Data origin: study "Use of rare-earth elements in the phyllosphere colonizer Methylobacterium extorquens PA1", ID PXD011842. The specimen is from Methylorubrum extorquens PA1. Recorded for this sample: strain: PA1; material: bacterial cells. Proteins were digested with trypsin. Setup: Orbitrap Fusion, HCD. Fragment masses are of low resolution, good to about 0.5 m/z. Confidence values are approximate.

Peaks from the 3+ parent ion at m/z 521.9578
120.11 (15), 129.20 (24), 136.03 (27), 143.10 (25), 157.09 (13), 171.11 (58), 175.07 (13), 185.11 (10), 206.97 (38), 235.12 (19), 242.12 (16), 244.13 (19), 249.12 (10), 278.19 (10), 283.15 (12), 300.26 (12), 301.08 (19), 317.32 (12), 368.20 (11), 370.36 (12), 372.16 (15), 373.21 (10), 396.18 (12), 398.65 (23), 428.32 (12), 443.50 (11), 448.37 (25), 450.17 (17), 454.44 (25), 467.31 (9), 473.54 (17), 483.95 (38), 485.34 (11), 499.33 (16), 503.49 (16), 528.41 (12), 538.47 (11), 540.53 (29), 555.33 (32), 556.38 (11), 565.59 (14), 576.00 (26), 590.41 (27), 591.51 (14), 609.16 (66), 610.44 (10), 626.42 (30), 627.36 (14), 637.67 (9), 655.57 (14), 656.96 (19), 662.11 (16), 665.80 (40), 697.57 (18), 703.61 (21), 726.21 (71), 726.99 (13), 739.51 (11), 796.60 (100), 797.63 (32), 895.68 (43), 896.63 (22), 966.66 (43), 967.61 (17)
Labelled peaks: 171.11 is b2, 175.07 is y1, 242.12 is b3, 317.32 is y3, 448.37 is y9 2+, 454.44 is y4, 467.31 is b6-H2O, 483.95 is y10 2+, 485.34 is b6, 540.53 is y11 2+, 555.33 is y5, 556.38 is y5 13C, 576.00 is y12 2+, 626.42 is y6, 627.36 is y6 13C, 662.11 is y14 2+, 697.57 is y15 2+, 726.21 is y16 2+, 739.51 is y7, 796.60 is y8, 797.63 is y8 13C, 895.68 is y9, 896.63 is y9 13C, 966.66 is y10, 967.61 is y10 13C
Assignment: IGAGDALAVGLATHAAR
Confidence: almost certain
Other candidates: none found
Molecular formula: C67H114N22O21 | Theoretical neutral mass: 1562.8529 Da | Mass error: -0.8 ppm | Bond coverage: 14 of 16 | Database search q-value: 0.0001 | Order not fixed by the main ion series: G4-D5